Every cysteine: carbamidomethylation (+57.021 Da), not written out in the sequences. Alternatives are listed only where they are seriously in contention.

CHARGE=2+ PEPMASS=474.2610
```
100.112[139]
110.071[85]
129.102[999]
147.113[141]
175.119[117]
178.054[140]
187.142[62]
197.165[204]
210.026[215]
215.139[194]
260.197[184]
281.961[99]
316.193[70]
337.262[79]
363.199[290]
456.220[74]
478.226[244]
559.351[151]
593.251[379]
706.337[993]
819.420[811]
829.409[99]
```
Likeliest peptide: KLLDDTSR
Estimated probability: 0.99
PTMs: none; Molecular formula: C39H70N12O15; Calculated monoisotopic mass: 946.5084 Da; Error: -1.0 ppm; Bond coverage: 6 of 7; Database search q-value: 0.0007; Observed mass: 946.507 Da; Order not fixed by the main ion series: T6-S7
Matched peaks:
- 175.119: y1
- 337.262: b3-H2O
- 363.199: y3
- 478.226: y4
- 593.251: y5
- 706.337: y6
- 819.420: y7

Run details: Cleavage enzyme: trypsin. The mass spectrometer used was Q Exactive, with HCD as the fragmentation method.